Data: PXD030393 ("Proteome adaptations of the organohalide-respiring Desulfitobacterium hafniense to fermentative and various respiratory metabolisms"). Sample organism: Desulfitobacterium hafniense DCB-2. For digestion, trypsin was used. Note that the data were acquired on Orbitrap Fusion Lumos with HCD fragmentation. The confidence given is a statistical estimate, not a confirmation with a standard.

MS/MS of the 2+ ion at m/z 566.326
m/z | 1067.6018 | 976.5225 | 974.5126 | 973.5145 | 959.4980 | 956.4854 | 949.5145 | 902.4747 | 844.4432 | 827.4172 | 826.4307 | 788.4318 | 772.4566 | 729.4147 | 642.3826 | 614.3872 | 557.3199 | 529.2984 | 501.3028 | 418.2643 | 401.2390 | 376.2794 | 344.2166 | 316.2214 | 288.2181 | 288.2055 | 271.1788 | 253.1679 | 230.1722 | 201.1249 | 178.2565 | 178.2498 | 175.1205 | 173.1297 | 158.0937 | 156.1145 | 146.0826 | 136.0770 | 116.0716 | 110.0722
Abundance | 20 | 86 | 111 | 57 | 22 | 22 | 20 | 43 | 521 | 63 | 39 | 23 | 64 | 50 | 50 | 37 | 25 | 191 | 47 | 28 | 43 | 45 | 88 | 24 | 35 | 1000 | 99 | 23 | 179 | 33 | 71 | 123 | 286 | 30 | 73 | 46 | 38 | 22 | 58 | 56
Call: (+229.16)-NGQLSDIR
Estimated confidence: 99%
Formula: C44[13C]4H83N14[15N]O16 | Share of listed intensity explained: 75% | Bonds covered: 7 of 7 | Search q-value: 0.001 | Source protein: Propeptide PepSY amd peptidase M4 (Dhaf_1316, B8G254) | Species: Desulfitobacterium hafniense | Neutral mass: 1130.637 Da | Residues the ladder does not order: none
Fragment ions:
- y1, 175.1205
- y2, 288.2055
- y7, 788.4318
- b1, 344.2166
- b2, 401.2390
- b3, 529.2984
- b4, 642.3826
- b5, 729.4147
- b6, 844.4432
- y1-NH3, 158.0937
- y2-NH3, 271.1788
- b6-H2O, 826.4307
- b6-NH3, 827.4172
- a1, 316.2214
- a3, 501.3028
- a4, 614.3872
- prec-H2O²⁺, 557.3199
- int(LS-CO), 173.1297
- int(LS), 201.1249
- intact tag, 230.1722